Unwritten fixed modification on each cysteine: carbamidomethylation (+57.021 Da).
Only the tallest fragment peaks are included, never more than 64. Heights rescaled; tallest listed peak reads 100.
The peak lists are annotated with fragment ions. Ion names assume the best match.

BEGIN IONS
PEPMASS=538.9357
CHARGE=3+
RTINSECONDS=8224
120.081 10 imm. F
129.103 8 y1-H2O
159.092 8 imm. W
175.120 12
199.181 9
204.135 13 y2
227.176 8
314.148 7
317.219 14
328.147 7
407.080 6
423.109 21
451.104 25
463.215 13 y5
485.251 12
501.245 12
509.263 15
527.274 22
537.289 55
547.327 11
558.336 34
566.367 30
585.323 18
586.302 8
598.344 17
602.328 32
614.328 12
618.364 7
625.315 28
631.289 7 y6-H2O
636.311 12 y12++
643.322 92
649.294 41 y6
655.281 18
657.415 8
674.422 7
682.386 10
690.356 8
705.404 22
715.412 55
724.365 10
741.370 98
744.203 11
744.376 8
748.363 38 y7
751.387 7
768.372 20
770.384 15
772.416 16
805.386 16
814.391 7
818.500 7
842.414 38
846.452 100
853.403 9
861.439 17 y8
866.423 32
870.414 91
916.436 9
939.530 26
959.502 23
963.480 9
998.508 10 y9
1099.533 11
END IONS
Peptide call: VPFDASHLVWGSN[+0.9840]GK
Reliability: 0.85
Mods: deamidation on N13 | Formula: C74H107N19O22 | Theoretical neutral mass: 1613.7838 Da | Share of listed intensity explained: 13% | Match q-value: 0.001 | Protein match: RING-type E3 ubiquitin transferase (BN1205_073250, B9QAY8) | Residues: 575-589

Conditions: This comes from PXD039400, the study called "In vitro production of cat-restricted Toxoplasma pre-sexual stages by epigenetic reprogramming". Species listed for the study: Homo sapiens and Toxoplasma gondii RH. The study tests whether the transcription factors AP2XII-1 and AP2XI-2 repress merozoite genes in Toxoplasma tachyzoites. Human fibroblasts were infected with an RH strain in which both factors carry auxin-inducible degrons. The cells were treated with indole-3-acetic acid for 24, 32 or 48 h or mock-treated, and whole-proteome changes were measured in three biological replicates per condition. Sample details: strain: RH AP2XII-1 mAID / AP2XI-2 mAID; material: infected human foreskin fibroblast cells; genotype: AP2XII-1 and AP2XI-2 conditional double knockdown (auxin-inducible degron); treatment: indole-3-acetic acid (AP2 depletion); time: 48 h; medium: DMEM with 10% fetal bovine serum. Proteins were proteolysed with trypsin. MS instrument: Q Exactive HF.